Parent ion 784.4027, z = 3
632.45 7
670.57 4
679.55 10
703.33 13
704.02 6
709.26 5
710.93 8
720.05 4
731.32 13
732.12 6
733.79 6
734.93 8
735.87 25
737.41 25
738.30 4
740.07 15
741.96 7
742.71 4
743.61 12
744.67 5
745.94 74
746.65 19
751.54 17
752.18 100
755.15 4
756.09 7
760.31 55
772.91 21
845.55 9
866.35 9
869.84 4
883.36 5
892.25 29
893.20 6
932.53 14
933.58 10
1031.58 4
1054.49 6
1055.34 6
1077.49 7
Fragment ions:
- p-H3PO4(3+), 752.18
- y18(2+), 892.25
- y9, 932.53
- y6, 731.32
- y15(2+), 743.61
- y14(2+), 679.55
- y9 13C, 933.58
- b8, 866.35
- y8, 845.55
- y5, 632.45
- y10, 1031.58
Candidates, best first: {"KDGTS(ph)PTVKPAASVSGGVETVKR": "80%", "KDGT(ph)SPTVKPAASVSGGVETVKR": "5%"}
The site of the modification is ambiguous.

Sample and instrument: Species of origin: Arabidopsis thaliana. Guard cell protoplasts, TCA precipitation, urea lysis, reduction/alkylation, Lys-C/trypsin digestion, HAMMOC titania phosphopeptide enrichment, nanoLC C18 (80 min gradient), LTQ-Orbitrap DDA. Sample conditions: material: guard cell protoplasts; extract: phosphopeptide enrichment (HAMMOC titania). The digest was prepared with trypsin. The experiment used LTQ Orbitrap as its mass spectrometer. Fragments were measured at unit resolution, so match them within 0.5 m/z.